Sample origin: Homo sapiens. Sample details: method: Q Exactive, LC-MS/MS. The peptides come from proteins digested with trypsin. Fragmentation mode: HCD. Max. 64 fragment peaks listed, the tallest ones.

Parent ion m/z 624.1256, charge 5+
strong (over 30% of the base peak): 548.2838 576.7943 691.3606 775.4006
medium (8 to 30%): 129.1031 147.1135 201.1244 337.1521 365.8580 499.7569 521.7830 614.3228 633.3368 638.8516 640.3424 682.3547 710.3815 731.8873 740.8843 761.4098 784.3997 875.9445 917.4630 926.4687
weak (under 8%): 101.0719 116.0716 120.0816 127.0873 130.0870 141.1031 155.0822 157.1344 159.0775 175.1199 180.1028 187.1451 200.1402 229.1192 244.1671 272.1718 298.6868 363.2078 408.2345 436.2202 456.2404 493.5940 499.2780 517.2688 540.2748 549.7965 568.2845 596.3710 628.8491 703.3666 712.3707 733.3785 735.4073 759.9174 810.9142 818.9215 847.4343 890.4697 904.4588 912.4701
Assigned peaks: 175.1199 = y1 +R, 272.1718 = y2 +P, 596.3710 = y5 +APR, 298.6868 = y5(2+), 363.2078 = y6(2+) +E, 456.2404 = y8(2+) +GE, 499.7569 = y9(2+) +S, 548.2838 = y10(2+) +P, 365.8580 = y10(3+), 576.7943 = y11(2+) +G, 633.3368 = y12(2+) +L, 712.3707 = y14(2+) +GT, 740.8843 = y15(2+) +G, 784.3997 = y16(2+) +S, 499.2780 = b8(2+), 549.7965 = b9(2+) +T, 614.3228 = b10(2+) +E, 691.3606 = b12(2+) +PG, 493.5940 = b13(3+) +P, 775.4006 = b14(2+) +A, 517.2688 = b14(3+), 818.9215 = b15(2+) +S, 847.4343 = b16(2+) +G, 875.9445 = b17(2+) +G, 926.4687 = b18(2+) +T, 568.2845 = y11-NH3(2+), 703.3666 = y14-H2O(2+), 810.9142 = y17-H2O(2+), 682.3547 = b12-H2O(2+), 917.4630 = b18-H2O(2+), 127.0873 = int PG-CO, 155.0822 = int PG, 159.0775 = int AS, 201.1244 = int VE-CO, 229.1192 = int VE
Rank 1: DRVELLRDTEPGPASGGTLGPSGEEAPRPR (almost certain, 99%)
Formula: C130H214N42O47 | From protein: Protein MTSS 2 (MTSS2, Q765P7) | Protein positions: 397-426 | Taxon: Homo sapiens | Residues whose order the peaks leave open: D1-D8, P11-G12, G23-E24, A26-R28